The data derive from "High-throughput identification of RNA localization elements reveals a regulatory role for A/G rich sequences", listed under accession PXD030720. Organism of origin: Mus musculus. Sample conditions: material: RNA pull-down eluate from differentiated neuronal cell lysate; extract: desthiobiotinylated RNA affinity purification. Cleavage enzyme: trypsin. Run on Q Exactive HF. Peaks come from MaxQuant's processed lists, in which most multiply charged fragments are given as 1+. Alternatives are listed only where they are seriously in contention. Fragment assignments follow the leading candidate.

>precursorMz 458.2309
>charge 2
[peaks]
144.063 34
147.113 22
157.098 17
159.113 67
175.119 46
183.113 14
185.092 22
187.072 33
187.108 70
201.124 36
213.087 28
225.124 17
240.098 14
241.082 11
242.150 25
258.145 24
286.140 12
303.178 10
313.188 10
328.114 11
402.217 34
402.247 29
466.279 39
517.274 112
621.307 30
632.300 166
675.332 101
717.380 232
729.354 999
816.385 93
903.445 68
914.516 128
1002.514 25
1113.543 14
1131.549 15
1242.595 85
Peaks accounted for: 157.098 int. SP-CO, 159.113 a(2), 175.119 y(1), 185.092 int. SP, 187.108 b(2), 213.087 int. PD, 303.178 y(2), 328.114 int. PDD, 402.247 y(3), 517.274 y(4), 632.300 y(5), 729.354 y(6), 816.385 y(7)
Matches:
1) VSPDDVQR | secure
Cleavages seen: 7 of 7
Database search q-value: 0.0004
Source protein: Interferon-induced, double-stranded RNA-activated protein kinase (Eif2ak2, Q03963)
Organism: Mus musculus
Precursor neutral mass: 914.447 Da